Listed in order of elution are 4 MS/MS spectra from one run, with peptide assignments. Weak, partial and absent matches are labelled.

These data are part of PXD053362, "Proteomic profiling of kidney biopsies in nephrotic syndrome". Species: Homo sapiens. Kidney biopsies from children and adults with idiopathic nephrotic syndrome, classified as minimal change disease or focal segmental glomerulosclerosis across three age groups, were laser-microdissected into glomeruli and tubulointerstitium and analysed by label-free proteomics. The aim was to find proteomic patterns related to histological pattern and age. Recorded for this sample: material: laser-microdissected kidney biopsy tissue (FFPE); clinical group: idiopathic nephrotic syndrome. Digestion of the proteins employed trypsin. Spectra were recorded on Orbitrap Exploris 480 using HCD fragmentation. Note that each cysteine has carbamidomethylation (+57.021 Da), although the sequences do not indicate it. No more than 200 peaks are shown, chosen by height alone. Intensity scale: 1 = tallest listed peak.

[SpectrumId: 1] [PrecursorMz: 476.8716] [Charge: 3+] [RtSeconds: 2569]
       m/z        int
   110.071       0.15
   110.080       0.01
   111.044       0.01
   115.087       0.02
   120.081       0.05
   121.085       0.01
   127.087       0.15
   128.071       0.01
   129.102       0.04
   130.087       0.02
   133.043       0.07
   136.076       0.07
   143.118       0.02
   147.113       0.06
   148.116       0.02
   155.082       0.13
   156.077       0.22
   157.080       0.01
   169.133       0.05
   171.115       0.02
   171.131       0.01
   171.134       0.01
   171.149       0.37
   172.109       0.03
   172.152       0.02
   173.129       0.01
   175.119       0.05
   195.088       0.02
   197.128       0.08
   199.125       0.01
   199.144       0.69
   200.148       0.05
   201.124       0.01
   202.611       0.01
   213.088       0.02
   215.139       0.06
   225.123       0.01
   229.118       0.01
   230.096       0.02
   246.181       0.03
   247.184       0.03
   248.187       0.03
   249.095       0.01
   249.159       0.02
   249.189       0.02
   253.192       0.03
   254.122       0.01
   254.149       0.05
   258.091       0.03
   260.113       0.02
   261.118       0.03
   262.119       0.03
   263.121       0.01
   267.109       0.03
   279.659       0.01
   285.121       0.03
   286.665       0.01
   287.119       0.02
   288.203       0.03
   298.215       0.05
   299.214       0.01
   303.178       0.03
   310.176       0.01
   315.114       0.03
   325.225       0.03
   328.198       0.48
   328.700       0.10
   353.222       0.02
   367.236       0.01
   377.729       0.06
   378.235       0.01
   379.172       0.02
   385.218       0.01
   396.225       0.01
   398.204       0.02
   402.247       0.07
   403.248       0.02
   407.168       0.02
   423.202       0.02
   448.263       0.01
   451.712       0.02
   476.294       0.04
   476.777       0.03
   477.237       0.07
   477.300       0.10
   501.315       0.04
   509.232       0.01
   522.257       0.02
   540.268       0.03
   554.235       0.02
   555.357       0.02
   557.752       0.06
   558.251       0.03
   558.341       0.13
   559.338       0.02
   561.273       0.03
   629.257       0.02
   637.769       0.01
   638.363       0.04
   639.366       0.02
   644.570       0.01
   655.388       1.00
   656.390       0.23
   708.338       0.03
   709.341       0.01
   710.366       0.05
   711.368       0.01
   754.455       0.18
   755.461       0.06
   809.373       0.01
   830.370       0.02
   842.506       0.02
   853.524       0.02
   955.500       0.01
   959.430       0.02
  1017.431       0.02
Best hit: GPCPDGHFYLEH
Conf.: confident, 99%
Next best: none in contention
Peak annotations: 156.077: y1, 285.121: y2, 398.204: y3, 561.273: y4, 708.338: y5, 423.202: y6^2, 451.712: y7^2, 1017.431: y8, 509.232: y8^2, 557.752: y9^2, 637.769: y10^2, 155.082: b2, 315.114: b3, 267.109: y2-18, 127.087: a2, 287.119: a3, 110.071: immonium H, 120.081: immonium F, 133.043: immonium C(cam), 136.076: immonium Y, 121.085: immonium F 13C, 157.080: y1 13C, 558.251: y9^2 13C, 709.341: y5 13C

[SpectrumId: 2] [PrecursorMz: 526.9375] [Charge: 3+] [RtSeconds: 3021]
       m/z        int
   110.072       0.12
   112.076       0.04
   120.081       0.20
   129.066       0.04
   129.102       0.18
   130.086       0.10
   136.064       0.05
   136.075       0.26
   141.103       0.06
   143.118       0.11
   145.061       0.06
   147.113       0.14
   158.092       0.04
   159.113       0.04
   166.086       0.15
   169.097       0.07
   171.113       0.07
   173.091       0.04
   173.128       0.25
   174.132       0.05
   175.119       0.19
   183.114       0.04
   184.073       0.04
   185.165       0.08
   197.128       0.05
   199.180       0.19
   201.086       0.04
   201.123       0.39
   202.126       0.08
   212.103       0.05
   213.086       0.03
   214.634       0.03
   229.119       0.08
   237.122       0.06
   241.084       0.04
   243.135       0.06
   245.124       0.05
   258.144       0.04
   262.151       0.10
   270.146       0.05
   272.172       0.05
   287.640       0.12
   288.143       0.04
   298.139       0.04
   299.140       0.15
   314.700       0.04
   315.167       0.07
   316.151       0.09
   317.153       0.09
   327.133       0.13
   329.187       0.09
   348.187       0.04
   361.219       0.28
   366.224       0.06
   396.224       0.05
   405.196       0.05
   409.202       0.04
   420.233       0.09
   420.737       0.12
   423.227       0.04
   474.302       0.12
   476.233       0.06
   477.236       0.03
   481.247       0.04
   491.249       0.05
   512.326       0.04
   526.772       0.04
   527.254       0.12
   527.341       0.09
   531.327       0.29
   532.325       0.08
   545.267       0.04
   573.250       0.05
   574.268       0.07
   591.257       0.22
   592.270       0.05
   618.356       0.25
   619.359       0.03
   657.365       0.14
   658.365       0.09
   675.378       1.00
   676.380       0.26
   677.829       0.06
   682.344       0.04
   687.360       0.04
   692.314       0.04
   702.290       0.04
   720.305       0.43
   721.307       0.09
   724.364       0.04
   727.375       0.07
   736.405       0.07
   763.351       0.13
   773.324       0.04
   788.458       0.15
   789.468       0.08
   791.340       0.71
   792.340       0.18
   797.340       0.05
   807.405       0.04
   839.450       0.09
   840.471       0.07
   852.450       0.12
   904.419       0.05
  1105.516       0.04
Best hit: K[Methyl]MMADEALGSGLVSR
Conf.: likely, 80%
Next best: none in contention
Peak annotations: 175.119: y1, 262.151: y2, 361.219: y3, 474.302: y4, 531.327: y5, 618.356: y6, 675.378: y7, 788.458: y8, 405.196: b3, 476.233: b4, 591.257: b5, 720.305: b6, 791.340: b7, 904.419: b8, 1105.516: b11, 158.092: y1-17, 245.124: y2-17, 657.365: y7-18, 329.187: y7-18^2, 573.250: b5-18, 702.290: b6-18, 773.324: b7-18, 692.314: a6, 763.351: a7, 143.118: int. LG-28, 145.061: int. GS, 171.113: int. LG, 173.091: int. EA-28, 201.086: int. EA, 258.144: int. LGS, 315.167: int. LGSG, 477.236: b4 13C, 532.325: y5 13C, 619.359: y6 13C, 658.365: y7-18 13C, 676.380: y7 13C, 721.307: b6 13C, 789.468: y8 13C, 792.340: b7 13C

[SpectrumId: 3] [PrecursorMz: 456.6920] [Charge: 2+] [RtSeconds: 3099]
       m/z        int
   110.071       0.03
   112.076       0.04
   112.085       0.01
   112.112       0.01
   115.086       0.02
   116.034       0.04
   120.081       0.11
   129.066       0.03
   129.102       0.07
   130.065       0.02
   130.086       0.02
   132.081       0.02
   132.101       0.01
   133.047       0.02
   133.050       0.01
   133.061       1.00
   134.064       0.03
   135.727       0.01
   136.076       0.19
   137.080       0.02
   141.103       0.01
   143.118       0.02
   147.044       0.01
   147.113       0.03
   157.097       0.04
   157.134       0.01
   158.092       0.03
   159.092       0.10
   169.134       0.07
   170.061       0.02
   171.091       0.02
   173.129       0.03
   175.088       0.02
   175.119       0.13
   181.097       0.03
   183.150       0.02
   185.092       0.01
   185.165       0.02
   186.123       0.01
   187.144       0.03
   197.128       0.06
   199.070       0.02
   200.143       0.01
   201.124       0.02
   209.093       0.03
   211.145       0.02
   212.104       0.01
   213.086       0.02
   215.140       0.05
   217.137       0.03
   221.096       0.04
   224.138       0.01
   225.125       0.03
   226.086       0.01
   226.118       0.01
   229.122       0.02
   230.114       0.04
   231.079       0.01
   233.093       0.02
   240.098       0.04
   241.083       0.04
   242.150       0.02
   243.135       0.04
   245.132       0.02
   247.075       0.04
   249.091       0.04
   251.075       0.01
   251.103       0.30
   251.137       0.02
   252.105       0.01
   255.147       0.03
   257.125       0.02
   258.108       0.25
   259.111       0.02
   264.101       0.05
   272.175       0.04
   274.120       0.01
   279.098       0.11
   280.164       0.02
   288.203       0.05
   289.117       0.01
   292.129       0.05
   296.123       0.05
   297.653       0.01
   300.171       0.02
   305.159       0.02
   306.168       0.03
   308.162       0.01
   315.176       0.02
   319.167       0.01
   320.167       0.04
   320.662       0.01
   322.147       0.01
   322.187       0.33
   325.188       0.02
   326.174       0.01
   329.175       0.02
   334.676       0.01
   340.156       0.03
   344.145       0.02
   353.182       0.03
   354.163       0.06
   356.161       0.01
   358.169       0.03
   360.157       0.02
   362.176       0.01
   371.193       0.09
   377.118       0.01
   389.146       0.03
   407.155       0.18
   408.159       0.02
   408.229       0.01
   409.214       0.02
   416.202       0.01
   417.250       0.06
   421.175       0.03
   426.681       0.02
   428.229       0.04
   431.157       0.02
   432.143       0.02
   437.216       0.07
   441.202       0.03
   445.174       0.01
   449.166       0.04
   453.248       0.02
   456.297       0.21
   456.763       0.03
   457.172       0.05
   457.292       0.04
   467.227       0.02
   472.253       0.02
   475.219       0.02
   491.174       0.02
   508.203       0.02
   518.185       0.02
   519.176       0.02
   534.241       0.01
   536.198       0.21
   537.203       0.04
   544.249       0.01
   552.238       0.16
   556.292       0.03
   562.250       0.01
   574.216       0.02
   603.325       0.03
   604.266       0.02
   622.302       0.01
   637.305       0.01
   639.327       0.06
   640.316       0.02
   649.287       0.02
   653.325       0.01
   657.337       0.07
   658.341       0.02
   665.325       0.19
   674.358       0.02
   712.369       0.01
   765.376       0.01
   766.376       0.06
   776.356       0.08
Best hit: DYQELMN
Conf.: probable, 90%
Next best: none in contention
Peak annotations: 133.061: y1, 264.101: y2, 279.098: b2, 407.155: b3, 536.198: b4, 649.287: b5, 116.034: y1-17, 247.075: y2-17, 360.157: y3-17, 389.146: b3-18, 518.185: b4-18, 519.176: b4-17, 251.103: a2, 508.203: a4, 353.182: int. QEL-18, 371.193: int. QEL, 421.175: int. YQE, 136.076: immonium Y, 134.064: y1 13C, 137.080: immonium Y 13C, 252.105: a2 13C, 408.159: b3 13C, 537.203: b4 13C

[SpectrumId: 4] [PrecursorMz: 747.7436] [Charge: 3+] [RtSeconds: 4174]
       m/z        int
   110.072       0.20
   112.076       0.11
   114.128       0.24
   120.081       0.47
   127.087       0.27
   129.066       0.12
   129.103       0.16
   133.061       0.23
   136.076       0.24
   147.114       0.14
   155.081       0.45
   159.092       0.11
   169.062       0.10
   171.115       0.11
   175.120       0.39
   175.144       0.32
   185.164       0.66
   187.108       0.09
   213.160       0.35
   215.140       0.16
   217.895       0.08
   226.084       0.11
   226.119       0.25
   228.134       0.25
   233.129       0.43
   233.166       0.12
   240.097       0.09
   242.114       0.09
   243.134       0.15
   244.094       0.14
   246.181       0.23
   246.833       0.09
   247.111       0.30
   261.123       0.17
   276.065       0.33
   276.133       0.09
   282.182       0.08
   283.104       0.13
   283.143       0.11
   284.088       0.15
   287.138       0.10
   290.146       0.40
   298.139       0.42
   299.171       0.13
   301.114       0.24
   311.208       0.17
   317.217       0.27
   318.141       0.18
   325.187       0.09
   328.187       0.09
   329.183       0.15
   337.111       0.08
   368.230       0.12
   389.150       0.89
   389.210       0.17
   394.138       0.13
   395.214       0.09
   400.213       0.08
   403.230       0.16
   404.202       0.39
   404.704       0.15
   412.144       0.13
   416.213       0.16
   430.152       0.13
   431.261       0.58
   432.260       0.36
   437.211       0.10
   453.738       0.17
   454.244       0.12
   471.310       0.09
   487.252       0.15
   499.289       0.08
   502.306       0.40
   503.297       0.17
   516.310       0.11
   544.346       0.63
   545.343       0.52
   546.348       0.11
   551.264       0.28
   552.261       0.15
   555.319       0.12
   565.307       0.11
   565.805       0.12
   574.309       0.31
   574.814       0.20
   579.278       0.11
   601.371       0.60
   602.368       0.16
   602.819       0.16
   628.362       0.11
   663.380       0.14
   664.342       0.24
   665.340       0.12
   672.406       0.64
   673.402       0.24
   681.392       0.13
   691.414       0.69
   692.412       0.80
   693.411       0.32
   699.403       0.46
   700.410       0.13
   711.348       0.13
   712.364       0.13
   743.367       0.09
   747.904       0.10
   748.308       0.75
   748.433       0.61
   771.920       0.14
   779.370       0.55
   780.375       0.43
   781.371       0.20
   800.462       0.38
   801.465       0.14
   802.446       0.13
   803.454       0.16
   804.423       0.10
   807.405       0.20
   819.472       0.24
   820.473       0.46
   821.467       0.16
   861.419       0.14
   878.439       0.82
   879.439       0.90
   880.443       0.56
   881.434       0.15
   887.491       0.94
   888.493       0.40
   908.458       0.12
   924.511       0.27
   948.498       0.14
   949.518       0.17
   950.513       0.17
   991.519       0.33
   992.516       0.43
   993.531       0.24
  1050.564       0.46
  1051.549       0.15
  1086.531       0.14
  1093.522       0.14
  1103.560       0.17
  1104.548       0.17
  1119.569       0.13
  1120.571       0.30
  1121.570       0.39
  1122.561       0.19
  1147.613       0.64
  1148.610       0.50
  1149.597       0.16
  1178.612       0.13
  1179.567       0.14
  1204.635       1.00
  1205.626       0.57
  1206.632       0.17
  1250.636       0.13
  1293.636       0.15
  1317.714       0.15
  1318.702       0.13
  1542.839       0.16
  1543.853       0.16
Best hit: VISTAK[Formyl]APGAIGPYSQAVLVDR
Conf.: probable, 85%
Next best: none in contention
Peak annotations: 175.120: y1, 290.146: y2, 389.210: y3, 502.306: y4, 601.371: y5, 672.406: y6, 800.462: y7, 887.491: y8, 1050.564: y9, 1147.613: y10, 574.309: y10^2, 1204.635: y11, 602.819: y11^2, 1317.714: y12, 1542.839: y15, 771.920: y15^2, 213.160: b2, 628.362: b6, 699.403: b7, 924.511: b10, 328.187: y6-17^2, 565.307: y10-18^2, 565.805: y10-17^2, 282.182: b3-18, 681.392: b7-18, 185.164: a2, 226.119: int. APG, 299.171: int. AK[Formyl]A, 325.187: int. K[Formyl]AP, 329.183: int. TAK[Formyl], 416.213: int. STAK[Formyl], 136.076: immonium Y, 574.814: y10^2 13C, 700.410: b7 13C, 801.465: y7 13C, 888.493: y8 13C, 1148.610: y10 13C, 1543.853: y15 13C